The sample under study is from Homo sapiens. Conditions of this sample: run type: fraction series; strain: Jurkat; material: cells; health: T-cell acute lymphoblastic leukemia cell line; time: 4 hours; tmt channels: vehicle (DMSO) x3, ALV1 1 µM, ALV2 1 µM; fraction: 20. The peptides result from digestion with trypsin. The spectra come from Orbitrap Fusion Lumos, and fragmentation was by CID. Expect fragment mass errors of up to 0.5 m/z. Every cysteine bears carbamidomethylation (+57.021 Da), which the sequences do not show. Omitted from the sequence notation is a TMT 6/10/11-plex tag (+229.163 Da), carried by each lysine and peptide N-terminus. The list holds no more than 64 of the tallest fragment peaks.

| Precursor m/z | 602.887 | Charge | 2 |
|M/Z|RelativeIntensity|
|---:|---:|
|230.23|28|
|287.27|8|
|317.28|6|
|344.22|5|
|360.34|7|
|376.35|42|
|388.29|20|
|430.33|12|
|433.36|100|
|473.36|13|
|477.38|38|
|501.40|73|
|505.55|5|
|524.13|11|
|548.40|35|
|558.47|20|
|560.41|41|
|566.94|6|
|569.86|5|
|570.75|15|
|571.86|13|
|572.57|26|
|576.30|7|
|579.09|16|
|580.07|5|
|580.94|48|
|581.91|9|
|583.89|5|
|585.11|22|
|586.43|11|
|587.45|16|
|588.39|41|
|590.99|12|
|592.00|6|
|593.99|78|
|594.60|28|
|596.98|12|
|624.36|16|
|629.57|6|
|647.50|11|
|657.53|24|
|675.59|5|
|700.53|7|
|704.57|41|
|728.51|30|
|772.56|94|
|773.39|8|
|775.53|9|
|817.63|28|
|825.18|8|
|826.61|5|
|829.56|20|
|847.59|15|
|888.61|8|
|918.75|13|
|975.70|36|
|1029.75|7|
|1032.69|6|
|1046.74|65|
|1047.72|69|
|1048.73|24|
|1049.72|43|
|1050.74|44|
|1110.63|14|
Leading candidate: GTLVQTK, weak
Ion assignments:
m/z 376.35: y1
m/z 477.38: y2
m/z 704.57: y4
m/z 817.63: y5
m/z 918.75: y6
m/z 287.27: b1
m/z 388.29: b2
m/z 501.40: b3
m/z 728.51: b5
m/z 829.56: b6
m/z 587.45: y3-H2O
m/z 588.39: y3-NH3
m/z 360.34: a2
m/z 473.36: a3
m/z 700.53: a5
m/z 593.99: parent-H2O 2+